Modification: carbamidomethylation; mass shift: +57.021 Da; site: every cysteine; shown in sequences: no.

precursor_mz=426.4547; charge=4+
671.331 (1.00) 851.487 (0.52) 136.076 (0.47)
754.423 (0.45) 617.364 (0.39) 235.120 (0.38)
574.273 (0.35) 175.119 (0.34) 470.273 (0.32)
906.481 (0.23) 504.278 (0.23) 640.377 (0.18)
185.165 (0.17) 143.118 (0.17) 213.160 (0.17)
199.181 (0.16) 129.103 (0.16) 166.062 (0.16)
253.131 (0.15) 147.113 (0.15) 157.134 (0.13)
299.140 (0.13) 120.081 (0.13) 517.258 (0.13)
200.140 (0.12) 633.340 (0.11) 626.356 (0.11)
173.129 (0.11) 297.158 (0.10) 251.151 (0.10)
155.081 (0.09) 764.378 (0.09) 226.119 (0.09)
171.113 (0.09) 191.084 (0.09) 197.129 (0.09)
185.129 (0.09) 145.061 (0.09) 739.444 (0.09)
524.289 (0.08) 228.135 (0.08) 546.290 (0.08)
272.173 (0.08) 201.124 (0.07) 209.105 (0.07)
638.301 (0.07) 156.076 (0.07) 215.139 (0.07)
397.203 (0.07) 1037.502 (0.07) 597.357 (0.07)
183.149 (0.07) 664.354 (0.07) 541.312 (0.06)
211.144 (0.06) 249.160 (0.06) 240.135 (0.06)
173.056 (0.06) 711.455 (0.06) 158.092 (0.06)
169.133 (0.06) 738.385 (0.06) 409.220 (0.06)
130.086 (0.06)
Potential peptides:
#1 MPDHAIVMHPGPMNR [highly likely, 90%]
PTMs: none
Elemental formula: C72H115N23O19S3
Monoisotopic mass: 1701.7902 Da
Mass error: -0.3 ppm
Bonds covered: 5 of 14
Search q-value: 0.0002
Protein match: Aspartate carbamoyltransferase (pyrB, A0ABY3ZA94)
Location: 258-272
Protein's organism: Streptomyces rimosus
Residues the ladder does not order: M1-V7, M8-H9, P12-N14
Assigned peaks: 671.331 is y6; 574.273 is y5; 175.119 is y1; 517.258 is y4; 633.340 is int PDHAIV; 764.378 is b7; 158.092 is y1-17

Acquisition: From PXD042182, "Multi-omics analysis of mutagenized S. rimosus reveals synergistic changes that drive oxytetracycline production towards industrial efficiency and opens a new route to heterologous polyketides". The analysed material came from Streptomyces rimosus subsp. rimosus. Experimental condition: material: cells. Enzyme: trypsin. The experiment used Q Exactive HF as its mass spectrometer. Peaks come from MaxQuant's processed lists, in which most multiply charged fragments are given as 1+.